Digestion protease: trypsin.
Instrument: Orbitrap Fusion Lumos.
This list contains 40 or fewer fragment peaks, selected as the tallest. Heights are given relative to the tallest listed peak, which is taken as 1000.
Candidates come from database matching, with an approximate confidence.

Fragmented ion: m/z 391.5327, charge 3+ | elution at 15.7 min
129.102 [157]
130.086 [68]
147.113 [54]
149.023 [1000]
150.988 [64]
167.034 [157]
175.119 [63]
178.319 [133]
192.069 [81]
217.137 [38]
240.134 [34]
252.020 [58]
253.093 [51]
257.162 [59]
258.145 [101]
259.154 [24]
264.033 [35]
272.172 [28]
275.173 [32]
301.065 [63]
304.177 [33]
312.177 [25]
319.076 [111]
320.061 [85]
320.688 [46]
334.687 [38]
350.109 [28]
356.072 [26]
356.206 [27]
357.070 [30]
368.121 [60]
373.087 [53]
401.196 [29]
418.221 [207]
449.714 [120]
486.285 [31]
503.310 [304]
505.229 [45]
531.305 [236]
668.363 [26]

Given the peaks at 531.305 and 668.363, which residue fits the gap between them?
The spacing comes out at 137.058. That corresponds to histidine (H), residue mass 137.059.

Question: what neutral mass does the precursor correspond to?
Neutral mass: 1171.576 Da; formula: (m/z − 1.00728) × 3.

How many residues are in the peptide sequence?
The peptide is 9 residues long.

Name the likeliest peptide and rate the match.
{"RFNIHDDQK": "secure"}

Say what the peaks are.
y1-H2O 129.10 | y1-NH3 130.09 | y1 147.11 | y2-H2O 257.16 | y2-NH3 258.15 | y2 275.17 | b2 304.18 | b5²⁺ 334.69 | HDD internal 368.12 | b3-NH3 401.20 | b3 418.22 | b7²⁺ 449.71 | a4 503.31 | y4 505.23 | b4 531.31 | b5 668.36

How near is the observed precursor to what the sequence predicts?
We calculate m/z 391.5317, so the error is +2.4 ppm.

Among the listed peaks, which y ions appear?
y1, y2 and y4.

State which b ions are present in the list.
b2, b3, b4, b5 and b7.

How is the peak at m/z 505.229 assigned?
Ion: y4. m/z: 505.229. Corresponds to the last 4 residues (DDQK), charge 1+.